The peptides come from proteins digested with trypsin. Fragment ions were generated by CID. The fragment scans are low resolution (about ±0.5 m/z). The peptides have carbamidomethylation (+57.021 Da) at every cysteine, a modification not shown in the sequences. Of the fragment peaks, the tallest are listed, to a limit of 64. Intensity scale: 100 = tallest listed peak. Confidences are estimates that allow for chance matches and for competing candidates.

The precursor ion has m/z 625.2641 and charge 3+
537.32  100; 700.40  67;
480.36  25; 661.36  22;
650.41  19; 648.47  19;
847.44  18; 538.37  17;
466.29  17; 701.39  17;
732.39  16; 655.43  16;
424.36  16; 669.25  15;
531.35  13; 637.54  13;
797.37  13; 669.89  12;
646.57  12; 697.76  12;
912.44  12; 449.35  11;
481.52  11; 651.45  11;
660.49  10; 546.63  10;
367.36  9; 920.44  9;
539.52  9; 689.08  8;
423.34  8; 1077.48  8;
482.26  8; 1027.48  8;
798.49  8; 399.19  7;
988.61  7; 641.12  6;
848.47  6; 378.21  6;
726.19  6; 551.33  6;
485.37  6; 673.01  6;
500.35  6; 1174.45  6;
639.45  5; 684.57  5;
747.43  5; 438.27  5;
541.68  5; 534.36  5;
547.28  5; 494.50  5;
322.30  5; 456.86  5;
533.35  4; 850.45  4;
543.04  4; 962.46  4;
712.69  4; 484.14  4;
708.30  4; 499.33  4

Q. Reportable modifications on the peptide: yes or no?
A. The answer is yes: oxidation on M8 and oxidation on M11.

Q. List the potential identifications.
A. GGDHVIAM[+15.9949]DDM[+15.9949]YGGTFR (99%)

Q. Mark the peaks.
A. 537.32 = y5; 700.40 = y6; 480.36 = y4; 650.41 = b7; 648.47 = y11^2+; 847.44 = y7; 538.37 = y5 isotope; 466.29 = b5; 701.39 = y6 isotope; 424.36 = y7^2+; 669.25 = b12^2+; 797.37 = b8; 697.76 = b13^2+; 912.44 = b9; 481.52 = y4 isotope; 660.49 = b12-H2O^2+; 423.34 = y3; 1077.48 = y9; 1027.48 = b10; 798.49 = b8 isotope; 399.19 = b8^2+; 848.47 = y7 isotope; 551.33 = a6; 1174.45 = b11; 438.27 = a5; 322.30 = y2; 456.86 = b9^2+; 850.45 = b16^2+; 962.46 = y8

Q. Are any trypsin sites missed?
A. Zero missed sites.

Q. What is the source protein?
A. Cystathionine gamma-synthase (AZI86_06100, A0A150WQK6, Bdellovibrio bacteriovorus), residues 94 to 110 (shared; other genes: 3).

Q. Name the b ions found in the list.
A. b5, b7, b8, b9, b10, b11, b12, b13 and b16.